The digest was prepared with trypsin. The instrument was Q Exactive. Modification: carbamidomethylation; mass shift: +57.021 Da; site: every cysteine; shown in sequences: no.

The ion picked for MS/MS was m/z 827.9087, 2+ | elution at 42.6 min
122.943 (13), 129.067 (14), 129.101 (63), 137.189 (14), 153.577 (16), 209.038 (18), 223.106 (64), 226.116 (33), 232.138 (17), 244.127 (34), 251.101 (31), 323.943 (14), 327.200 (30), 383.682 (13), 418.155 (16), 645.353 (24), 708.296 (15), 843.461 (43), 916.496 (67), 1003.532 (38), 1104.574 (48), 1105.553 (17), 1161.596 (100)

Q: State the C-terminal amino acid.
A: Arginine, written R.

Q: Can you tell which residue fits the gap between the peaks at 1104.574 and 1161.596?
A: The distance between the peaks is 57.022, which fits the residue mass of glycine (G), 57.021.

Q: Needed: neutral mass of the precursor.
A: In daltons, 1653.803, from (m/z − 1.00728) × 2.

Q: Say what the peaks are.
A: 223.106 -> a2, 232.138 -> y2, 244.127 -> int. DK, 251.101 -> b2, 645.353 -> y12++, 916.496 -> y8, 1003.532 -> y9, 1104.574 -> y10, 1161.596 -> y11

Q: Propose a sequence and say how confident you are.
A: SYDKGTSPFAQQLGR
Confidence in the match: 99%